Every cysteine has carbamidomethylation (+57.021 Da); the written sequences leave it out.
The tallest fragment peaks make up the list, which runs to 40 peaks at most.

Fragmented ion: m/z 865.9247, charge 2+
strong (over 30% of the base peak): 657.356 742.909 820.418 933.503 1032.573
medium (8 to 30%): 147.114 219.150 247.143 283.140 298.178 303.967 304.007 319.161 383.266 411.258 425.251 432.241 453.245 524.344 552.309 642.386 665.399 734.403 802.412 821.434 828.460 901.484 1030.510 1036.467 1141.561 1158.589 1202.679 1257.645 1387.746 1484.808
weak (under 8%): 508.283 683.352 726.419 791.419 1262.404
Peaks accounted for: y3 at 319.16; y6 at 642.39; y8 at 901.48; y11 at 1257.65; y10-NH3 at 1141.56; y7 at 802.41; y1 at 147.11; y10 at 1158.59; y9 at 1030.51; y4 at 432.24
Sequences that fit:
- ASEWVQEVCPLLDGK	almost certain
PTMs: only the fixed ones
Chemical formula: C76H119N19O25S
Monoisotopic mass: 1729.8345 Da
Error: +0.2 ppm
Share of listed intensity explained: 18%
Bond coverage: 9 of 14
Protein: Alanine--tRNA ligase (aars1, Q1LVL3)
Protein positions: 941-955
Neutral mass: 1729.835 Da

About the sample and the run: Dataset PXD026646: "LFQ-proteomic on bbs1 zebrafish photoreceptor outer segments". Origin (species): Danio rerio. Peptides were produced with trypsin as the protease. Peptides were fragmented with HCD and the spectra were recorded on Q Exactive HF.